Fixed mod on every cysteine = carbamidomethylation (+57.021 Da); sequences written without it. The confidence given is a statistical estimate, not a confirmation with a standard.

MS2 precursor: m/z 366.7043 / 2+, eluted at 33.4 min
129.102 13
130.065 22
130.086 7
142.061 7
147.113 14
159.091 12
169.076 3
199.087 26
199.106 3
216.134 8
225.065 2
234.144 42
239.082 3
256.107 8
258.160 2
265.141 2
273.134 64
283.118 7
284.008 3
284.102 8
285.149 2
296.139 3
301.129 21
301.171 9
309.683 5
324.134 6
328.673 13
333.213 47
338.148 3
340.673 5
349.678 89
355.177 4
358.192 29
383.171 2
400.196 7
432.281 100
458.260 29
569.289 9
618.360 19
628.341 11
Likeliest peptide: NWVVSK (0.99)
PTMs: none
Calculated mass: 731.3966 Da
Bonds covered: 5 of 5
Protein match: Nucleolar protein 8 (NOL8, Q76FK4)
Residues the ladder does not order: none
Labelled peaks:
129.102 13 y1-H2O+
130.065 22 none
130.086 7 y1-NH3+
142.061 7 none
147.113 14 y1+
159.091 12 W immonium
169.076 3 none
199.087 26 none
199.106 3 none
216.134 8 y2-H2O+
225.065 2 none
234.144 42 y2+
239.082 3 none
256.107 8 none
258.160 2 none
265.141 2 none
273.134 64 a2+
283.118 7 b2-H2O+
284.008 3 none
284.102 8 b2-NH3+
285.149 2 none
296.139 3 none
301.129 21 b2+
301.171 9 y5-NH3++
309.683 5 y5++
324.134 6 none
328.673 13 none
333.213 47 y3+
338.148 3 none
340.673 5 none
349.678 89 none
355.177 4 none
358.192 29 precursor-NH3++
383.171 2 b3-NH3+
400.196 7 b3+
432.281 100 y4+
458.260 29 none
569.289 9 none
618.360 19 y5+
628.341 11 none

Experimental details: The sample material stems from Homo sapiens. Protein cleavage by trypsin. The data were collected using HCD fragmentation.